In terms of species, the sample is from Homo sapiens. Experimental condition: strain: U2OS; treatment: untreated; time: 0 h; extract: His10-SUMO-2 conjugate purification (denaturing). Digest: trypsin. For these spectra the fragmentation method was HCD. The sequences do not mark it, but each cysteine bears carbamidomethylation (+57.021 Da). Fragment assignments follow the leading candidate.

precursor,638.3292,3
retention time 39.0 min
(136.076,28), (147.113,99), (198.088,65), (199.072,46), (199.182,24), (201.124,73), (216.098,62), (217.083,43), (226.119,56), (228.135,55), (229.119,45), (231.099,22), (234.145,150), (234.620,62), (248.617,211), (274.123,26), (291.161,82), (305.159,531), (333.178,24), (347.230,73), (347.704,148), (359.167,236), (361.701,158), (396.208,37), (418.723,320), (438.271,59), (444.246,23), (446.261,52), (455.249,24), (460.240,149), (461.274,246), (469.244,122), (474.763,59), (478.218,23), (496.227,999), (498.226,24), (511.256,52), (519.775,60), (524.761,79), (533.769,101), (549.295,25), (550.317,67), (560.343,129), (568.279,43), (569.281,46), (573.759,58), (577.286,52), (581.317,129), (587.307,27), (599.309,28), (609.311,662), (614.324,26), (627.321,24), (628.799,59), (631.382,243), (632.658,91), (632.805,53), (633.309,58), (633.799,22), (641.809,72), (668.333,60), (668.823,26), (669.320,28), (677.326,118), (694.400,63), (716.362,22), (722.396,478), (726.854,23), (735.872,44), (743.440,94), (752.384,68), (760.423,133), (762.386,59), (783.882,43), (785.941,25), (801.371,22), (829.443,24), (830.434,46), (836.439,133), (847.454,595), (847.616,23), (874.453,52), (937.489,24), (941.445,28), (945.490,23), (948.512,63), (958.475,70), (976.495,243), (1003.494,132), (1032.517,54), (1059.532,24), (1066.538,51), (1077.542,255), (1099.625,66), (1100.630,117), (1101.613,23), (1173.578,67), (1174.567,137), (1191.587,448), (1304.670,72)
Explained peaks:
  147.113 y1 +K
  234.145 y2 +S
  347.230 y3 +L
  461.274 y4 +N
  560.343 y5 +V
  631.382 y6 +A
  760.423 y7 +E
  847.454 y8 +S
  976.495 y9 +E
  1077.542 y10 +T
  1191.587 y11 +N
  1304.670 y12 +I
  359.167 b3 +RSD
  496.227 b4 +H
  248.617 b4++
  609.311 b5 +L
  305.159 b5++
  722.396 b6 +I
  361.701 b6++
  836.439 b7 +N
  418.723 b7++
  937.489 b8 +T
  469.244 b8++
  1066.538 b9 +E
  533.769 b9++
  577.286 b10++ +S
  641.809 b11++ +E
  677.326 b12++ +A
  726.854 b13++ +V
  783.882 b14++ +N
  444.246 y4-NH3
  829.443 y8-H2O
  830.434 y8-NH3
  1059.532 y10-H2O
  1173.578 y11-H2O
  1174.567 y11-NH3
  478.218 b4-H2O
  460.240 b8-H2O++
  524.761 b9-H2O++
  568.279 b10-H2O++
  632.805 b11-H2O++
  581.317 a5
  694.400 a6
  632.658 precursor-NH3+++
  198.088 internal-NT-H2O
  199.072 internal-ES-H2O
  201.124 internal-LS
  216.098 internal-NT
  217.083 internal-ES
  228.135 internal-IN
  231.099 internal-TE
  633.309 b11-H2O++ M+1
Likeliest peptide: RSDHLINTESEAVNLSK
ID confidence: very strong, 99%
Other candidates: none
Modified residues: none
Calculated monoisotopic mass: 1911.9650 Da
Precursor error: +0.4 ppm
Share of listed intensity explained: 78%
Neutral mass: 1911.966 Da
Stretches of unproven order: R1-D3